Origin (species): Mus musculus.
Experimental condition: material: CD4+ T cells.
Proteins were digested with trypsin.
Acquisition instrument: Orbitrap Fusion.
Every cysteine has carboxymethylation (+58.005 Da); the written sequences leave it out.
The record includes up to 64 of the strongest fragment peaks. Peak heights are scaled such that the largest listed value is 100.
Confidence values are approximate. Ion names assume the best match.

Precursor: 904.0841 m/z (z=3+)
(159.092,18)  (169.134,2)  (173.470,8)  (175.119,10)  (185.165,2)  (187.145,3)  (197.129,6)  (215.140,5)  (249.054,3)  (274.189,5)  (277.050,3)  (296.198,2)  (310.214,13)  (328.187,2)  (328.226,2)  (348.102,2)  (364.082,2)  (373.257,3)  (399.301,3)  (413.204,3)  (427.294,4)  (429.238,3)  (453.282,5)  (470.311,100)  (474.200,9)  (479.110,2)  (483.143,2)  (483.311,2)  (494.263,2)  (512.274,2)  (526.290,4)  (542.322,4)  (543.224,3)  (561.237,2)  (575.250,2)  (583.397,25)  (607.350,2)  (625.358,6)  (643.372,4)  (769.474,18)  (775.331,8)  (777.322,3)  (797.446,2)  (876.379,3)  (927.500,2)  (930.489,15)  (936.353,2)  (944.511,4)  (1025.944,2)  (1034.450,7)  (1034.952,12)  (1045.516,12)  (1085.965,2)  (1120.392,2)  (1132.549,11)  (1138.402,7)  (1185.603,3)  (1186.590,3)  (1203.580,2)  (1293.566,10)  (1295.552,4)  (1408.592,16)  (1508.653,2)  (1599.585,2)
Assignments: y1+ = 175.119 | y2+ = 274.189 | y3+ = 373.257 | y4+ = 470.311 | y5+ = 583.397 | y6+ = 769.474 | y7+ = 930.489 | y8+ = 1045.516 | y9+ = 1132.549 | y10+ = 1293.566 | y11+ = 1408.592 | y18++ = 1034.450 | b2+ = 215.140 | b3+ = 328.226 | b4+ = 427.294 | b5+ = 542.322 | b6+ = 643.372 | b8+ = 797.446 | b9+ = 944.511 | b12+ = 1203.580 | y4-NH3+ = 453.282 | y18-NH3++ = 1025.944 | b2-H2O+ = 197.129 | b3-H2O+ = 310.214 | b6-H2O+ = 625.358 | a2+ = 187.145 | a4+ = 399.301 | internal CS = 249.054 | internal DC = 277.050 | internal PVV = 296.198 | internal LVD = 328.187 | internal CW = 348.102 | internal DCS = 364.082 | internal VDTP = 413.204 | internal TLVD = 429.238 | internal PGFGD = 474.200 | internal DCSD = 479.110 | internal PGFGDS = 561.237 | Imm-W = 159.092 | y18++ isotope = 1034.952
Top candidate: LTLVDTPGFGDSVDCSDCWLPVVR
Assignment confidence: 0.99
Molecular formula: C118H180N28O41S2
Monoisotopic mass: 2709.2302 Da
Matched intensity: 83%
Cleavages seen: 19 of 23
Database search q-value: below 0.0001
Source protein: Septin-1 (Septin1, P42209)
Residues: 85-108
Organism: Mus musculus
Precursor neutral mass: 2709.230 Da
Order not shown by the fragments: L1-T2, P7-G8, G10-S12